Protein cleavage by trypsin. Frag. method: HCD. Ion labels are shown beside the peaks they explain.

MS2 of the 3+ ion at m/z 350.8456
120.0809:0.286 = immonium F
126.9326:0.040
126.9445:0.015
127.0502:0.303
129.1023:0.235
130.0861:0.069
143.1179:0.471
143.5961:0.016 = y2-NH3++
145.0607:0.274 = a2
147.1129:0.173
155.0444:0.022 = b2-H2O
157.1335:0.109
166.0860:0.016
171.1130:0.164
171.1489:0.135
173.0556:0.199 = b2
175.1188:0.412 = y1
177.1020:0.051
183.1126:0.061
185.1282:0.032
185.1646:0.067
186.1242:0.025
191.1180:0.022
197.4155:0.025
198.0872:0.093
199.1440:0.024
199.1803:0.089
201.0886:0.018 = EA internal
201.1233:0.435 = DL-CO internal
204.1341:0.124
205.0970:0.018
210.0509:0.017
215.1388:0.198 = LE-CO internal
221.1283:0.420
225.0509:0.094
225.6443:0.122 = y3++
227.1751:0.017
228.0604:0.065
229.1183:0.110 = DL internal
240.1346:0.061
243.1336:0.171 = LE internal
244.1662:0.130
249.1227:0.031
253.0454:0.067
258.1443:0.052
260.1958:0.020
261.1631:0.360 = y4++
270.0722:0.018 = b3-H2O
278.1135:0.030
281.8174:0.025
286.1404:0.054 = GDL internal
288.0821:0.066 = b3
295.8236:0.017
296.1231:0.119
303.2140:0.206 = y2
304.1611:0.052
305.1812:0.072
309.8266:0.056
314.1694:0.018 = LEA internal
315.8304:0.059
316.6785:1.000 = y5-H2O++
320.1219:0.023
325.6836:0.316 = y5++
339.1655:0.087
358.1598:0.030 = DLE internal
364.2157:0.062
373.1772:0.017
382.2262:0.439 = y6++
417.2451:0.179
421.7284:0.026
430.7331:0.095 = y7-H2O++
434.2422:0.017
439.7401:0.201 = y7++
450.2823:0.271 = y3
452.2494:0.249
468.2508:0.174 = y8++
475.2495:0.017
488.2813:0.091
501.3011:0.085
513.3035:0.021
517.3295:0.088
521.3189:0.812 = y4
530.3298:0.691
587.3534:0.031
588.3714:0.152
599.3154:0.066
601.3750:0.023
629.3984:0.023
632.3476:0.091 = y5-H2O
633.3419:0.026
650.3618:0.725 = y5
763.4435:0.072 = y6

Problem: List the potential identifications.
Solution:
* DGDLEAFKR [almost certain]

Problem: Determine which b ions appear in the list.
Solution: b2 and b3.

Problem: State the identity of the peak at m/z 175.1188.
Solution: m/z 175.1188 is assigned as y1, that is, the last residue (R), charge 1+.

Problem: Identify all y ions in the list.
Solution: y1, y2, y3, y4, y5, y6, y7 and y8.

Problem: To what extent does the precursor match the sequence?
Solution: Theoretical m/z = 350.8453, thus error = +0.8 ppm.